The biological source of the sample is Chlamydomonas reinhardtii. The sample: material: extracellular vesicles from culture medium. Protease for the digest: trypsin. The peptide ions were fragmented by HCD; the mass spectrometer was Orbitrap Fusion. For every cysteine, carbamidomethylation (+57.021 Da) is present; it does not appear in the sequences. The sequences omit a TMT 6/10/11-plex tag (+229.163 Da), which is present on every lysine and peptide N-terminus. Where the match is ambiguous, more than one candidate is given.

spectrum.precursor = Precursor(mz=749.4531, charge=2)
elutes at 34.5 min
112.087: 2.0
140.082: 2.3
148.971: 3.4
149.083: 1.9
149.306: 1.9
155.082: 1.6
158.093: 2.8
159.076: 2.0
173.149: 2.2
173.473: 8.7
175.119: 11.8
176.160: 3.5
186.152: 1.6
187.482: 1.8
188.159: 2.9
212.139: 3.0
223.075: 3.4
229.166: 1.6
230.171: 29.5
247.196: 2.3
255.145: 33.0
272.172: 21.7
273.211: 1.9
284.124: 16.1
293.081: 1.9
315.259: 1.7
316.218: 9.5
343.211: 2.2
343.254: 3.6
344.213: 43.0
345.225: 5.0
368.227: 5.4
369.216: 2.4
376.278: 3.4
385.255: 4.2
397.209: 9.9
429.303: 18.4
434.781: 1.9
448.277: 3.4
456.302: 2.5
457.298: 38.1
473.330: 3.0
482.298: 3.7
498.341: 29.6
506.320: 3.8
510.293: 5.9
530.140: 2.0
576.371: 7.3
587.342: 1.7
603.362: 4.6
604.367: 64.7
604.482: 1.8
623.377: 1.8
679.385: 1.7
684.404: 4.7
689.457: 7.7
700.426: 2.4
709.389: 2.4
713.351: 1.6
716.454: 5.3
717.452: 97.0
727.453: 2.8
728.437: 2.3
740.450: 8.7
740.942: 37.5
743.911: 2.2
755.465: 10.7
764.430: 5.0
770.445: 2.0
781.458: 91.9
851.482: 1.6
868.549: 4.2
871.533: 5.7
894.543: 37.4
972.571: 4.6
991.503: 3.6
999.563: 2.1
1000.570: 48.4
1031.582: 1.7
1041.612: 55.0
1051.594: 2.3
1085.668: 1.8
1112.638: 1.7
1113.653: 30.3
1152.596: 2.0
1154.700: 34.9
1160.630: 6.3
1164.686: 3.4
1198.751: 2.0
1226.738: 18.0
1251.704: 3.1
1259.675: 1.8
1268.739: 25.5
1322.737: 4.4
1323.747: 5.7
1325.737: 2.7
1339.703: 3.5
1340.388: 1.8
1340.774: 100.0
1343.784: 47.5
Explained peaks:
ion	m/z
imm R-NH3	112.087
internal PG	155.082
y1-NH3	158.093
y1	175.119
whole tag	230.171
y2-NH3	255.145
y2	272.172
internal PGE	284.124
a1	316.218
b1	344.213
y3-NH3	368.227
y3	385.255
internal LPGE	397.209
a2	429.303
b2	457.298
y4	498.341
internal PGELL	510.293
a3	576.371
b3-NH3	587.342
b3	604.367
y6	684.404
a4	689.457
b4-NH3	700.426
b4	717.452
parent-H2O^2	740.450
parent-NH3^2	740.942
y7-NH3	764.430
y7	781.458
b6	871.533
y8	894.543
a7	972.571
b7	1000.570
y9	1041.612
b8	1113.653
y10	1154.700
b9	1226.738
What it could be:
1. NLFLPGELLPR - 99%
Modified residues: only the fixed ones
Theoretical neutral mass: 1496.8918 Da
Intensity explained: 71%
Bonds covered: 10 of 10
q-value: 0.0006
Order not fixed by the main ion series: none